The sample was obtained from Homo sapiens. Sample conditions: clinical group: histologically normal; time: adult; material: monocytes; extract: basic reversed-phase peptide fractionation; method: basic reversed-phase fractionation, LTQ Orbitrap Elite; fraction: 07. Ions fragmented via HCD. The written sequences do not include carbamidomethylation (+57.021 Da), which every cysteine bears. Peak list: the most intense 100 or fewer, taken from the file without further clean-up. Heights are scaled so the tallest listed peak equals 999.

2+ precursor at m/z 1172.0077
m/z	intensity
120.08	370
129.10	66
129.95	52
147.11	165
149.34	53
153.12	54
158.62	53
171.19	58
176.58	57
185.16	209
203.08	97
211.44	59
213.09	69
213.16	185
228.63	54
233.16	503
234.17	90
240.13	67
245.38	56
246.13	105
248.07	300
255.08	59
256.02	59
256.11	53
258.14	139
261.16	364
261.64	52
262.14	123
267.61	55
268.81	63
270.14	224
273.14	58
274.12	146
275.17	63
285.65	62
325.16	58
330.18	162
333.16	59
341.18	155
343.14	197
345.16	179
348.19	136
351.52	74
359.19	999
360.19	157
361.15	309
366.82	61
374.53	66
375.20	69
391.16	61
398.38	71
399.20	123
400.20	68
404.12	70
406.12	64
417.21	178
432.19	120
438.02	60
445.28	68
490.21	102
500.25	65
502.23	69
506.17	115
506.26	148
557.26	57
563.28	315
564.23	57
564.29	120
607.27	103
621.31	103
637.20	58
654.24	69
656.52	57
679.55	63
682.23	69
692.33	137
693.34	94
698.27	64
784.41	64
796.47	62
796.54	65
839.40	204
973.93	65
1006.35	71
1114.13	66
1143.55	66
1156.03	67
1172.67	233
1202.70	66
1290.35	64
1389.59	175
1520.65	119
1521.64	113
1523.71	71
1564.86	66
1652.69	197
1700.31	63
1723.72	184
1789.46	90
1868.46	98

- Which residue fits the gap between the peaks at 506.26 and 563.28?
  They sit 57.02 apart, and that matches glycine (G) (residue mass 57.02).

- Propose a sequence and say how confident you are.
  1. FLSCIAMMCNEFFEGFPDK (almost certain, 99%)

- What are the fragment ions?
  * 120.08 = imm F
* 129.10 = y_1-H2O
* 147.11 = y_1
* 233.16 = a_2
* 234.17 = a_2 13C
* 261.16 = b_2
* 262.14 = y_2
* 330.18 = b_3-H2O
* 341.18 = y_3-H2O
* 343.14 = internal LSC-H2O
* 345.16 = internal CIA
* 348.19 = b_3
* 359.19 = y_3
* 360.19 = y_3 13C
* 361.15 = internal LSC
* 391.16 = internal NEF
* 404.12 = internal CNE
* 406.12 = internal MCN
* 432.19 = internal SCIA
* 490.21 = b_4-H2O
* 506.26 = y_4
* 563.28 = y_5
* 564.29 = y_5 13C
* 621.31 = b_5
* 839.40 = y_7
* 1389.59 = y_11